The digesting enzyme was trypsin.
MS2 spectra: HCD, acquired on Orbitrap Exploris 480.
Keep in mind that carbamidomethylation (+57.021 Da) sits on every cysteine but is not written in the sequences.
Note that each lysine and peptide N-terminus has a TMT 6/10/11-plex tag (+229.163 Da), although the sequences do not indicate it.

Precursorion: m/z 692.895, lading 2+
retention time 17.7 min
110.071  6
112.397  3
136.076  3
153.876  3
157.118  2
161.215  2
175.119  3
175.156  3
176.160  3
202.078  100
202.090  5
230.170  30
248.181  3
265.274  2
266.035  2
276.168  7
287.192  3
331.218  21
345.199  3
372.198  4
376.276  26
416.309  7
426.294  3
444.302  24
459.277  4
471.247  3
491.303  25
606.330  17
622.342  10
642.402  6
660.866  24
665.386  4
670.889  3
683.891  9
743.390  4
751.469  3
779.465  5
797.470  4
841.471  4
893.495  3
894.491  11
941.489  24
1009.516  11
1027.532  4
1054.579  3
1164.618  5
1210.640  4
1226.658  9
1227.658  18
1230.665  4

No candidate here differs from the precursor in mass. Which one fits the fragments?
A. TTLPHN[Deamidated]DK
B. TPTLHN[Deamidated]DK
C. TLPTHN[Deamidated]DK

Final answer: C, TLPTHN[Deamidated]DK. In terms of matched b and y ions, the counts are 11 for A, 11 for B and 14 for C.

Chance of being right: 0.99
Interpreted peaks: 376.276 is y1, 491.303 is y2, 606.330 is y3, 743.390 is y4, 372.198 is y4++, 941.489 is y6, 471.247 is y6++, 1054.579 is y7, 331.218 is b1, 444.302 is b2, 642.402 is b4, 779.465 is b5, 894.491 is b6, 1009.516 is b7, 426.294 is b2-H2O, 416.309 is a2, 751.469 is a5, 683.891 is precursor-H2O++, 110.071 is imm. H, 230.170 is cleaved tag